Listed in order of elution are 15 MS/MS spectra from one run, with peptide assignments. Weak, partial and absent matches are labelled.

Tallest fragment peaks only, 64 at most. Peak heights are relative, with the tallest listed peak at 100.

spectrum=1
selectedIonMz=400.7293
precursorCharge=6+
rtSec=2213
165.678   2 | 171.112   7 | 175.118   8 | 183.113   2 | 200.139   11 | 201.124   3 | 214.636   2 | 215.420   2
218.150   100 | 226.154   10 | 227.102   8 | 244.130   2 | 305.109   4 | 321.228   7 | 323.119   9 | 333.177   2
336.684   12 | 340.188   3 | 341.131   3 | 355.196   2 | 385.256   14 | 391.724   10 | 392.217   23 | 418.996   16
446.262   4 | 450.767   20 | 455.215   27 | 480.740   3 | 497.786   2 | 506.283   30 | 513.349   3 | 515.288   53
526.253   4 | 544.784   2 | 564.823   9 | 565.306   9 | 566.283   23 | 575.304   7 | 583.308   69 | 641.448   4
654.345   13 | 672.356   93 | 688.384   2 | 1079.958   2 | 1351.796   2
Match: unidentified

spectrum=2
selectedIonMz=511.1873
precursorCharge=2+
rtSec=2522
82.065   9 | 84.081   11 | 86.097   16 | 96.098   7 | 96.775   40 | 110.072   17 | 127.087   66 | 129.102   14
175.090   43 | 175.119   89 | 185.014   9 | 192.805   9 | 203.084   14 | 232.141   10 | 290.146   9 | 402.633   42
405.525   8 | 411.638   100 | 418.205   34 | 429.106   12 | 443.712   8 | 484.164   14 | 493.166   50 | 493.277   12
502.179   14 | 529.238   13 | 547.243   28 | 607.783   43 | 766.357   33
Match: no confident match

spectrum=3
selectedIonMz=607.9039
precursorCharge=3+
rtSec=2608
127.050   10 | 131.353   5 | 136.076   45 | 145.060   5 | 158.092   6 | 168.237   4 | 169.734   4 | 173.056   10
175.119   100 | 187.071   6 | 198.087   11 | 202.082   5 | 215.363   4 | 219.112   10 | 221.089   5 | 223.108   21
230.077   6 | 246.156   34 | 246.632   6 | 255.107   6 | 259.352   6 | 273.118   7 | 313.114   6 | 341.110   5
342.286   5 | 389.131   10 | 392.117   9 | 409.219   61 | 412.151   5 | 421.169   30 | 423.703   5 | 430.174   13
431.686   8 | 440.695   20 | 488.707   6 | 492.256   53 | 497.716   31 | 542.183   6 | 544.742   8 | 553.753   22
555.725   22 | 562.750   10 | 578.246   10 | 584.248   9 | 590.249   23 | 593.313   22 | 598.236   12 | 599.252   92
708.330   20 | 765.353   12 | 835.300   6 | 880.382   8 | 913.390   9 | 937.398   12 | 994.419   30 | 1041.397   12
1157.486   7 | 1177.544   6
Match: no peptide assigned

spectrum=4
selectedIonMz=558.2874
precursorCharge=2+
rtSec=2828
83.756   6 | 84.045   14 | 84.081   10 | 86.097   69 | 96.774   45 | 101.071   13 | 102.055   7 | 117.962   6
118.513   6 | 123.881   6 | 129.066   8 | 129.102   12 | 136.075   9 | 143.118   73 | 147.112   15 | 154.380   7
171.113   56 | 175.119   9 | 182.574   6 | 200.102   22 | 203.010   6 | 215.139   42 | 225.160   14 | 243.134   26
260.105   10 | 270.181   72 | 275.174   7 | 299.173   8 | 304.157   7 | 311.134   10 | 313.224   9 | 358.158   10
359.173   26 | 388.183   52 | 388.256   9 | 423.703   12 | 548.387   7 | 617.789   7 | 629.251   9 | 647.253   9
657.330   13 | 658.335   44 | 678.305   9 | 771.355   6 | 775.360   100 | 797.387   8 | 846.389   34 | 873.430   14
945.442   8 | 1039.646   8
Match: GIVAPGSGGSADK - 80%
Assignments: 147.112 [y1], 678.305 [y8], 775.360 [y9], 388.183 [y9++], 846.389 [y10], 423.703 [y10++], 171.113 [b2], 270.181 [b3], 129.102 [y1-H2O], 143.118 [a2], 84.081 [Imm-K-NH3], 86.097 [Imm-L/I]

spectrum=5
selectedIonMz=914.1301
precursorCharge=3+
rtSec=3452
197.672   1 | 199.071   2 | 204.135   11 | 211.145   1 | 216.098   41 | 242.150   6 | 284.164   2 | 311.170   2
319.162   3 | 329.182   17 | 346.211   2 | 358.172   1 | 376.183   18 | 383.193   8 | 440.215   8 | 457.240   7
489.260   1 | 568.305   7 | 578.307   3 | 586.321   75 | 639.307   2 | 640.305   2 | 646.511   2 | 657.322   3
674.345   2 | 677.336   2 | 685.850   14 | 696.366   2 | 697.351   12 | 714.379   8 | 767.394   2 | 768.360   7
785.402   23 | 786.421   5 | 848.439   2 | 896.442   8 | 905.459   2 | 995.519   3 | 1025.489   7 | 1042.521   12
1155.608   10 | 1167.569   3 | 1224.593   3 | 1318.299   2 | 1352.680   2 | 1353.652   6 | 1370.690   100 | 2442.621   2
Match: none found

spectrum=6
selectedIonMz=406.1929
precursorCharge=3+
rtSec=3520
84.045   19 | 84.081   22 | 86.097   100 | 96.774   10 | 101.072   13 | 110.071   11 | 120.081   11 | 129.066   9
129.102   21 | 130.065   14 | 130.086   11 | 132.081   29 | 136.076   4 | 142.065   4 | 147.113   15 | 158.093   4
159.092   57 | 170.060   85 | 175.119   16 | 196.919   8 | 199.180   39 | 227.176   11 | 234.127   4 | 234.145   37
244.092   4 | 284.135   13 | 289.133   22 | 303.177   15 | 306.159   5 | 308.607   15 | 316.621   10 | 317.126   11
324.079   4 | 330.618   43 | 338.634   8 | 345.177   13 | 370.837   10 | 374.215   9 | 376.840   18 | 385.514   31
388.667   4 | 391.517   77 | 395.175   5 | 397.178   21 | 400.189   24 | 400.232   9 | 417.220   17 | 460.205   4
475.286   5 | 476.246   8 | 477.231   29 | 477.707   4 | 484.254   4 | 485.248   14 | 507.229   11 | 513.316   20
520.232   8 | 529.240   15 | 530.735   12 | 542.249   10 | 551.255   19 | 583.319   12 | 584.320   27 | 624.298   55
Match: no confident match

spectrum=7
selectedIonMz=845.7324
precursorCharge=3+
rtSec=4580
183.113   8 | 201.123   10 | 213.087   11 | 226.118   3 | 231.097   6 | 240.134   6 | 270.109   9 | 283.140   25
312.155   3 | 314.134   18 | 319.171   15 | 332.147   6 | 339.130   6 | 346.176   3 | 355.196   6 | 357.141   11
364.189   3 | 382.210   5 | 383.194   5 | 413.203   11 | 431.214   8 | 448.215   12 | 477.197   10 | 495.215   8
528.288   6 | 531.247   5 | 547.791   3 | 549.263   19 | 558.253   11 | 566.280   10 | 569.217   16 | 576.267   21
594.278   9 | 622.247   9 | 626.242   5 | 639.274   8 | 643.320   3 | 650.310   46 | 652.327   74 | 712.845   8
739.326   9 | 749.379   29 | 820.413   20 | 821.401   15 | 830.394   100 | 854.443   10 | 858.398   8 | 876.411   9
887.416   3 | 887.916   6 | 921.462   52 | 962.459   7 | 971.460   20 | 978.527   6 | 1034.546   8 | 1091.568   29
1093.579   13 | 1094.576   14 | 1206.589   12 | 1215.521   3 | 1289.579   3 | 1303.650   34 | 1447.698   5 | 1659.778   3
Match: no peptide assigned

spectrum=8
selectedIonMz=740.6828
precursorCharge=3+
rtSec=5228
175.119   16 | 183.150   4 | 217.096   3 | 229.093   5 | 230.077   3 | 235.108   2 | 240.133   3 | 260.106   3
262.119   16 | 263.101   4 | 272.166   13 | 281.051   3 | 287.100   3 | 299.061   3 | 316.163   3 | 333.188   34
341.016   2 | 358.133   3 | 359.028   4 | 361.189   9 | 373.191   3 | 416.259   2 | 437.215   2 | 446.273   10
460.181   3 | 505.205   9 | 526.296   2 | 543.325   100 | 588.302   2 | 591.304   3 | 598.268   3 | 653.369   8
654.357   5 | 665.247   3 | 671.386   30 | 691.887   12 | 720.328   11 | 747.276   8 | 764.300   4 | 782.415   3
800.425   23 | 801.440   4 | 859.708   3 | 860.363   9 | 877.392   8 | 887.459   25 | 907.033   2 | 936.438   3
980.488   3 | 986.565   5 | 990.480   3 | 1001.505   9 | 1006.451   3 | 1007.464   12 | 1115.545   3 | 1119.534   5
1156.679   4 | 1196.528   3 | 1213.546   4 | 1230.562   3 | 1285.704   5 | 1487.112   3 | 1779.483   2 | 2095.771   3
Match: unassigned

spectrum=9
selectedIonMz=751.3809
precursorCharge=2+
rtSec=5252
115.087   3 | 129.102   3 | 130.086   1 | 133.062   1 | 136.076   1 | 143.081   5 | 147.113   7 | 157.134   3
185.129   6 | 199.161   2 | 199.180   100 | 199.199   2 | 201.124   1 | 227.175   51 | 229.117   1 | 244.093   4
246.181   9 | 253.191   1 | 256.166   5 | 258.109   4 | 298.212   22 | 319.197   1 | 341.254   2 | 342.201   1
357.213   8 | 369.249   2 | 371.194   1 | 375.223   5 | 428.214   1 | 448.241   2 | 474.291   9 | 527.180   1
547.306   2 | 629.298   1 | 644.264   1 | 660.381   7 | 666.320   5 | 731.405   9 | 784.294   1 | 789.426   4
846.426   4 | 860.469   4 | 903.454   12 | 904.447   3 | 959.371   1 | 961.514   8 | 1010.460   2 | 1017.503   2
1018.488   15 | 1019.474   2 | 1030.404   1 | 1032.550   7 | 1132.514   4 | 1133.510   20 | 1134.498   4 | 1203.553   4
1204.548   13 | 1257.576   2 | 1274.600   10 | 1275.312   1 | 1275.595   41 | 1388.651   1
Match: not identified

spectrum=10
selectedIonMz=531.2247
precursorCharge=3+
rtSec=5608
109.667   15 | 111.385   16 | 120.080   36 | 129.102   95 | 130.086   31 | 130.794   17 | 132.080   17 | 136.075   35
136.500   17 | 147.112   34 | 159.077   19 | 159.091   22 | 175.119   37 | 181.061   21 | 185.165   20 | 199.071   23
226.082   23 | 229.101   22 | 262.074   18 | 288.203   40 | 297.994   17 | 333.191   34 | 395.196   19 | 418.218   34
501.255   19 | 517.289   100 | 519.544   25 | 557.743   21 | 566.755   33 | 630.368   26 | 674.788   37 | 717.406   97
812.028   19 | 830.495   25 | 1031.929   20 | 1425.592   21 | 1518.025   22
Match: none found

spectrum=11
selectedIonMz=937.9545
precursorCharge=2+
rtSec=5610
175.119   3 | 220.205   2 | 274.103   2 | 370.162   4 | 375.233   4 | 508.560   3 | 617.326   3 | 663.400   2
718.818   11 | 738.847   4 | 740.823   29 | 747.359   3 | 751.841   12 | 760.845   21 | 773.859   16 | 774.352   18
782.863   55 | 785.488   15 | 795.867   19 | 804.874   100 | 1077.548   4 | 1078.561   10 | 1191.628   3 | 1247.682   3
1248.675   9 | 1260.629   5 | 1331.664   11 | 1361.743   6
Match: none found

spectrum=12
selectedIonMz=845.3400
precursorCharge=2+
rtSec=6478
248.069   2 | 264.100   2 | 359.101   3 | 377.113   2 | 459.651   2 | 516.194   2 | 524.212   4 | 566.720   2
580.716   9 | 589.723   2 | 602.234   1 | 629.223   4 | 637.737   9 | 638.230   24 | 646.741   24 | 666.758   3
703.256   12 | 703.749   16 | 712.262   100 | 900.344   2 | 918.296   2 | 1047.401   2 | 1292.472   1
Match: unidentified

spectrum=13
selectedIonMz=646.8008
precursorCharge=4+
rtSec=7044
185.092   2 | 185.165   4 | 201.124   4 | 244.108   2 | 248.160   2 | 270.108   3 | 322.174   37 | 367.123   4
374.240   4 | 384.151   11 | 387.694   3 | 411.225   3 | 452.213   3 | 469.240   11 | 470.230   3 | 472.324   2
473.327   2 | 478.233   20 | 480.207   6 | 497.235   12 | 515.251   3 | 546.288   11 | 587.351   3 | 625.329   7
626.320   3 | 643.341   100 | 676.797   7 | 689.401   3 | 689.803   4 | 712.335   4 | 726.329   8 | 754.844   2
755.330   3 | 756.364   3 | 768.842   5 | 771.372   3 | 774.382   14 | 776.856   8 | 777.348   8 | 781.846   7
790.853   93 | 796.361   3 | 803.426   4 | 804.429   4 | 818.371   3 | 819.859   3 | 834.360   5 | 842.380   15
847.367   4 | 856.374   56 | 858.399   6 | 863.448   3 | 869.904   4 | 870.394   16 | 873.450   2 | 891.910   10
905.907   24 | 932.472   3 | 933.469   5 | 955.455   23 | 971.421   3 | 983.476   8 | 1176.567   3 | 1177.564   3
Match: none found
A peptide near this m/z would explain some peaks: ISVMGHGMGIPSC(cam)SIYTK (3+), giving 201.124 [b2], 248.160 [y2], 411.225 [y3], 771.372 [y6], 858.399 [y7], 870.394 [b9], 955.455 [y8], 983.476 [b10]

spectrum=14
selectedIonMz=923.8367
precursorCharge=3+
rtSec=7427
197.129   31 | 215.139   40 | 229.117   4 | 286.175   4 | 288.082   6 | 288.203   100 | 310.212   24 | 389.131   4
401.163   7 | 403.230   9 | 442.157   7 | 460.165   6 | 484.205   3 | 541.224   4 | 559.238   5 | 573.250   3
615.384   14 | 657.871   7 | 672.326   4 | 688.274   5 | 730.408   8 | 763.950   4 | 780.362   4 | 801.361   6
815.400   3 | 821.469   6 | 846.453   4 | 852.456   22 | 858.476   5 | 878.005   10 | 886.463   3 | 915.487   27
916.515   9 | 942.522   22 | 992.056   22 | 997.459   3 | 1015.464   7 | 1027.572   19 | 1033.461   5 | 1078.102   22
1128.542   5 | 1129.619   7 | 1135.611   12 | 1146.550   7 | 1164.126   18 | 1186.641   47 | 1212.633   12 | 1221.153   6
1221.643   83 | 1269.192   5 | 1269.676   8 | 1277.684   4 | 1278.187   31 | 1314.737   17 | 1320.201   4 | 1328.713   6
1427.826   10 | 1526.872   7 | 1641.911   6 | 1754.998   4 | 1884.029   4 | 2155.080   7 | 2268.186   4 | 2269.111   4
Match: not identified

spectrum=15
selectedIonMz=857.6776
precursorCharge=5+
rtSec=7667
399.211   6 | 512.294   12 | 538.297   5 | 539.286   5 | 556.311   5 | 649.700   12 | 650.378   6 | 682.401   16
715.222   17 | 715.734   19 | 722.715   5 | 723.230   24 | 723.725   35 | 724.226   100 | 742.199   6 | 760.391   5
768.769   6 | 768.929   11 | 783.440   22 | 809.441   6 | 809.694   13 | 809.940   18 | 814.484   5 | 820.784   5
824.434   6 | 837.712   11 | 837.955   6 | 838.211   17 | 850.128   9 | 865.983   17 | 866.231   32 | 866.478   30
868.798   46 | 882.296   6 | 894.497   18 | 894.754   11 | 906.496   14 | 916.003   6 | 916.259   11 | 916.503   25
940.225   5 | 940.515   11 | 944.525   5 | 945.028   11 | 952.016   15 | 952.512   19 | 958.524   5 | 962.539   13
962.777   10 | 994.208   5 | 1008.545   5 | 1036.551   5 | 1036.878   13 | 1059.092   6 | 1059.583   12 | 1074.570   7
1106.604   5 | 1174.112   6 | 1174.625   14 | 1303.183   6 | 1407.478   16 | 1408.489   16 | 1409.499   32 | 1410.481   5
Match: no confident match

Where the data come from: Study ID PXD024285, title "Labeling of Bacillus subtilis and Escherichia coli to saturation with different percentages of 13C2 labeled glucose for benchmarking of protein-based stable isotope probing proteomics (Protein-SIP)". Organisms in this study: Escherichia coli and Bacillus subtilis subsp. subtilis 6051-HGW. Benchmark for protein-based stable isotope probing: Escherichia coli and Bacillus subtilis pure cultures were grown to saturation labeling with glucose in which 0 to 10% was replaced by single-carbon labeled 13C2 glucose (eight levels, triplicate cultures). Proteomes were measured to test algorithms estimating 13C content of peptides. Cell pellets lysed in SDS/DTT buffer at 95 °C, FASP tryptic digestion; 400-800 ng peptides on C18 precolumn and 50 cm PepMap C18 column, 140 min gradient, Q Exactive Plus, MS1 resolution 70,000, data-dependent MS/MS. Protein digestion was performed with trypsin. Acquired on Q Exactive Plus with HCD.